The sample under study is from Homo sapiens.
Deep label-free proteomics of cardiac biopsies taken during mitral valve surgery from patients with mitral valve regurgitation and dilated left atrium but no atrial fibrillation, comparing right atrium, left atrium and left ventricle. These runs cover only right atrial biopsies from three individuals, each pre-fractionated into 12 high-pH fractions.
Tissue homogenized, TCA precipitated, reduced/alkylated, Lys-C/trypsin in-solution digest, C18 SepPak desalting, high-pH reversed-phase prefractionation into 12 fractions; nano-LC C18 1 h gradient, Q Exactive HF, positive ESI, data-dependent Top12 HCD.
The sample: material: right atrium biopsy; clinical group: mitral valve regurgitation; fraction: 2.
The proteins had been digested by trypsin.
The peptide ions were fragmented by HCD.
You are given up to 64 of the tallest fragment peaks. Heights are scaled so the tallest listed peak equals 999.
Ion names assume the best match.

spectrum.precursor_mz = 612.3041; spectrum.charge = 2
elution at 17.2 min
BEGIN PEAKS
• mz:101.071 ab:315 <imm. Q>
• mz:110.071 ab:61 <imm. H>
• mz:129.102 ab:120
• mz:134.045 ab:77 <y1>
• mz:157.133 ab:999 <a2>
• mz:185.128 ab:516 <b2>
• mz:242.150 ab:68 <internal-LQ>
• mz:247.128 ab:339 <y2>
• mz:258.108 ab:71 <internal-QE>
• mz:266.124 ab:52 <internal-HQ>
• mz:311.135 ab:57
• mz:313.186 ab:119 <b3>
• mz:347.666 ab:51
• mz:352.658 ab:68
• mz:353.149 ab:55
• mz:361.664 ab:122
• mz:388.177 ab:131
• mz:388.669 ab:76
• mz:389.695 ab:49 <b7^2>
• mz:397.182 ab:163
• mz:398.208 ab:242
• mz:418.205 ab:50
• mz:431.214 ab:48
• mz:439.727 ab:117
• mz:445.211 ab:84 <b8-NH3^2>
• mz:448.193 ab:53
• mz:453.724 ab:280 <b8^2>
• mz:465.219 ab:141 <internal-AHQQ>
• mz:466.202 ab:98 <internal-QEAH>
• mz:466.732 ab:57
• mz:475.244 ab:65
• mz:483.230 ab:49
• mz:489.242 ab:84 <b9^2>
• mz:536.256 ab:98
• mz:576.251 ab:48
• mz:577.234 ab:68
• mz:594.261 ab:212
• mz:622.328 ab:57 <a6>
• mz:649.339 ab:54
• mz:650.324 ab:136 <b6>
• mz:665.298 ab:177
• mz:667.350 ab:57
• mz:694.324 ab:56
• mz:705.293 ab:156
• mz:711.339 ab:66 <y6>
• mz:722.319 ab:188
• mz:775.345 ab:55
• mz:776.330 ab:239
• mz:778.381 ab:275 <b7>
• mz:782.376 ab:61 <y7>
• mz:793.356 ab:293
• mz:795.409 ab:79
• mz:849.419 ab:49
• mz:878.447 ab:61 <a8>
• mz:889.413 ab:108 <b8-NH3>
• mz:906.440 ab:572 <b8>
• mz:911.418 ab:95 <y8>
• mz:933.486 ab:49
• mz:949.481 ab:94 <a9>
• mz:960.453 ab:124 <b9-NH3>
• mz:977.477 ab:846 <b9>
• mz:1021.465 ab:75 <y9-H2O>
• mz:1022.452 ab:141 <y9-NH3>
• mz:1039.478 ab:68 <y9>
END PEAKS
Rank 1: ALQEAHQQALD (99%)
Mods: none; Theoretical neutral mass: 1222.5942 Da; Mass error: -0.5 ppm; Bonds covered: 9 of 10; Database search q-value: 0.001; Measured neutral mass: 1222.594 Da